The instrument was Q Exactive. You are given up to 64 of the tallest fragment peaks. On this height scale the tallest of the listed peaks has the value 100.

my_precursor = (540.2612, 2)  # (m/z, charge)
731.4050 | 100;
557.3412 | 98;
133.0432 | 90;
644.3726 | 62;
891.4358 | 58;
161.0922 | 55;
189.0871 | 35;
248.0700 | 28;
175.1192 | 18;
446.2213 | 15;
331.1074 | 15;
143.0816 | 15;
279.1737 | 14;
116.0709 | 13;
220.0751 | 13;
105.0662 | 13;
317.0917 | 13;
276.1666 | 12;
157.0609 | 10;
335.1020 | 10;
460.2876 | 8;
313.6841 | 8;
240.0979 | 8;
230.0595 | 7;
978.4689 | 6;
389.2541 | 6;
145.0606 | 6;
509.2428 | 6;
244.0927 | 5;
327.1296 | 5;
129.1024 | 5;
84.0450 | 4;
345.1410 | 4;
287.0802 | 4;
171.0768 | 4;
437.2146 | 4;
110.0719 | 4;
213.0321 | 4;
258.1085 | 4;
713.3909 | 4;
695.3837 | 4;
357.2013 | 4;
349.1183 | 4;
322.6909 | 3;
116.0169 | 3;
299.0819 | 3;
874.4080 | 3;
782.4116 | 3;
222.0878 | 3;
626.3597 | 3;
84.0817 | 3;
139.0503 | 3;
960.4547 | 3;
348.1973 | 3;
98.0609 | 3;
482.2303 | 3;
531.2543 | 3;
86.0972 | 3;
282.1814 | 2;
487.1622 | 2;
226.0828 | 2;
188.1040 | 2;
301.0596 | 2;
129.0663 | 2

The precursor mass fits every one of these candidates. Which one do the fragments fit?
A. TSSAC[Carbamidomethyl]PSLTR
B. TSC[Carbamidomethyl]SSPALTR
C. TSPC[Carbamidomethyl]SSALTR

The peptide is TSC[Carbamidomethyl]SSPALTR (B). Tally of matched b and y ions: 7 for A, 14 for B and 8 for C.

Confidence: 99%
Matched peaks:
731.4050,y7
557.3412,y5
133.0432,imm C(cam)
644.3726,y6
891.4358,y8
161.0922,a2
189.0871,b2
248.0700,int SC[Carbamidomethyl]
175.1192,y1
446.2213,y8++
331.1074,b3-H2O
279.1737,y5++
220.0751,int SC[Carbamidomethyl]-CO
317.0917,int SC[Carbamidomethyl]S-H2O
276.1666,y2
335.1020,int SC[Carbamidomethyl]S
460.2876,y4
313.6841,y6-H2O++
230.0595,int SC[Carbamidomethyl]-H2O
978.4689,y9
389.2541,y3
171.0768,b2-H2O
437.2146,y8-H2O++
713.3909,y7-H2O
357.2013,y7-H2O++
349.1183,b3
322.6909,y6++
874.4080,y8-NH3
626.3597,y6-H2O
960.4547,y9-H2O
531.2543,precursor-H2O++
86.0972,imm L/I
282.1814,int PAL